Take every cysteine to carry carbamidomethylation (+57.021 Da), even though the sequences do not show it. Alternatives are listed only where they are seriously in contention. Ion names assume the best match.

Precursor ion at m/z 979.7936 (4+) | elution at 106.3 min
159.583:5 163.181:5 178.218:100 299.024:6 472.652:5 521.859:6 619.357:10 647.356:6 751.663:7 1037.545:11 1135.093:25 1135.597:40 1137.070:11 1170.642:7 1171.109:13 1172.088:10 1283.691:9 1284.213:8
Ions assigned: {"y20^2": 1135.093, "y23^2 +LLA": 1283.691, "b12^2": 619.357, "y20^2+i": 1135.597}
Peptide matches:
#1 TVALK[GG]GPVTNAAILLAPVSMLSSDFRPSLPLPHFNK: 60%
Neutral mass: 3915.145 Da

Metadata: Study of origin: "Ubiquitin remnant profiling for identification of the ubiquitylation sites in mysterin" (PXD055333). Sampled organism(s): Homo sapiens. The sample: strain: HEK293T; material: cells; genotype: mysterin wild type overexpression; extract: K-ε-GG ubiquitin remnant peptide enrichment. Protein digestion was performed with trypsin. Acquired on Orbitrap Fusion Lumos with HCD.